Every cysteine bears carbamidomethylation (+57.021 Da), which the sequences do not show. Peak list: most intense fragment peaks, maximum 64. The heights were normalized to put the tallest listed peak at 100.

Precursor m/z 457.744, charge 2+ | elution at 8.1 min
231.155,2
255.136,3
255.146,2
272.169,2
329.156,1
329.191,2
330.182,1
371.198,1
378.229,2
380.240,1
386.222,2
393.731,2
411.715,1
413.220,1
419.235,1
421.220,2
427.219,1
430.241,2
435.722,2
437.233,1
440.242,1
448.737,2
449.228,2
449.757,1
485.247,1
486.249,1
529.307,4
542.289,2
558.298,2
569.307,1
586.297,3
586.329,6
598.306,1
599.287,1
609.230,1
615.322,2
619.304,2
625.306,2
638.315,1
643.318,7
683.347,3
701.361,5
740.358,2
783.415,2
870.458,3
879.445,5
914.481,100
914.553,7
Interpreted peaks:
ion	m/z
y2	272.169
y3	329.191
y4	430.241
y5	529.307
y6	586.329
y7	701.361
b3	329.156
b5	485.247
b6	586.297
b7	643.318
b8	740.358
y2-NH3	255.146
y4-NH3	413.220
y6-NH3	569.307
y7-H2O	683.347
b7-H2O	625.306
a6	558.298
a7	615.322
precursor-H2O(2+)	448.737
precursor-NH3(2+)	449.228
precursor	914.481
Possible peptides:
  GRDGVTGPR 99%
Formula: C36H63N15O13 | Theoretical neutral mass: 913.4730 Da | Share of listed intensity explained: 75% | Backbone bonds with an ion: 7 of 8 | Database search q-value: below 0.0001 | Precursor neutral mass: 913.473 Da

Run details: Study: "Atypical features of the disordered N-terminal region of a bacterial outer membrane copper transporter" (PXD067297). Species of origin: Caulobacter vibrioides NA1000. Experimental condition: strain: NA1000; medium: PYE. Enzyme used for proteolysis: trypsin. Spectra from timsTOF Pro.